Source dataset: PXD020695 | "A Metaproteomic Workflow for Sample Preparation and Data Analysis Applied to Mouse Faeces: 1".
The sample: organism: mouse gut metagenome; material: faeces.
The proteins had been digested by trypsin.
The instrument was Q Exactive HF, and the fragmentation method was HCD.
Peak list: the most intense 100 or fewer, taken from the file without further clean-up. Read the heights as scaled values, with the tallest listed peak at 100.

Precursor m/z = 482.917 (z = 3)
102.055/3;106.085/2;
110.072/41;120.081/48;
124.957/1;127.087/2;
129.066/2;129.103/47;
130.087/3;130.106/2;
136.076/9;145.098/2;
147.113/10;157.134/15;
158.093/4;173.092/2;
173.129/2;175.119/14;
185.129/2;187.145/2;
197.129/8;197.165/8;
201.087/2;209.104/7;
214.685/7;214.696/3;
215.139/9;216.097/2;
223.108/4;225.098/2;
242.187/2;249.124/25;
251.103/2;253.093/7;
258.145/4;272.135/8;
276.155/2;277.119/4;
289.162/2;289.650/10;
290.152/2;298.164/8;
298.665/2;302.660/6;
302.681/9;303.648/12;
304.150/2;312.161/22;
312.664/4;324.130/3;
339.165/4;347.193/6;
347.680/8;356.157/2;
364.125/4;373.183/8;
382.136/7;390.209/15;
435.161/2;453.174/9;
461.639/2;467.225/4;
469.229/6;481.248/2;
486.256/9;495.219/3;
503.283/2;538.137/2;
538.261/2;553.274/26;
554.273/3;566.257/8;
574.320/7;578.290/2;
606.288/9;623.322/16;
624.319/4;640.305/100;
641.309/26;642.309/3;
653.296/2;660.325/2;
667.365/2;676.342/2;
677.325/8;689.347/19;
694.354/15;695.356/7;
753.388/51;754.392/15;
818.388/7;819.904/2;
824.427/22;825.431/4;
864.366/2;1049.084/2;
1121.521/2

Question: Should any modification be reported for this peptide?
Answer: Nope.

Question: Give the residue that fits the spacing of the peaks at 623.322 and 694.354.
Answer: Difference 71.032, in line with alanine (A) (residue mass 71.037).

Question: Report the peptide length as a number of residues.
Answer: 12 residues long.

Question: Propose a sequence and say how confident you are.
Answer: KIEDHAISYTNR (confident, 99%)

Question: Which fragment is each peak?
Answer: 175.12 -> y1, 289.16 -> y2, 390.21 -> y3, 553.27 -> y4, 640.31 -> y5, 753.39 -> y6, 824.43 -> y7, 481.25 -> y8^2, 242.19 -> b2, 486.26 -> b4, 623.32 -> b5, 312.16 -> b5^2, 694.35 -> b6, 347.68 -> b6^2, 158.09 -> y1-NH3, 272.14 -> y2-NH3, 373.18 -> y3-NH3, 469.23 -> b4-NH3, 606.29 -> b5-NH3, 303.65 -> b5-NH3^2, 676.34 -> b6-H2O, 677.33 -> b6-NH3, 339.17 -> b6-NH3^2, 157.13 -> internal AI-CO, 185.13 -> internal AI, 209.10 -> internal HA, 216.10 -> internal TN, 223.11 -> internal SY-CO, 225.10 -> internal DH-CO, 251.10 -> internal SY, 253.09 -> internal DH, 324.13 -> internal DHA, 364.13 -> internal EDH-H2O, 382.14 -> internal EDH, 453.17 -> internal EDHA, 495.22 -> internal IEDH, 102.06 -> imm(E), 110.07 -> imm(H), 136.08 -> imm(Y), 304.15 -> b5-NH3^2 M+1, 312.66 -> b5^2 M+1, 554.27 -> y4 M+1, 624.32 -> b5 M+1, 641.31 -> y5 M+1, 642.31 -> y5 M+2, 695.36 -> b6 M+1, 754.39 -> y6 M+1, 825.43 -> y7 M+1

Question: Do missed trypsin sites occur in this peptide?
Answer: missed=1; after K1.

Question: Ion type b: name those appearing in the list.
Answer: b2, b4, b5 and b6.

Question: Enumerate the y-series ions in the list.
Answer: y1, y2, y3, y4, y5, y6, y7 and y8.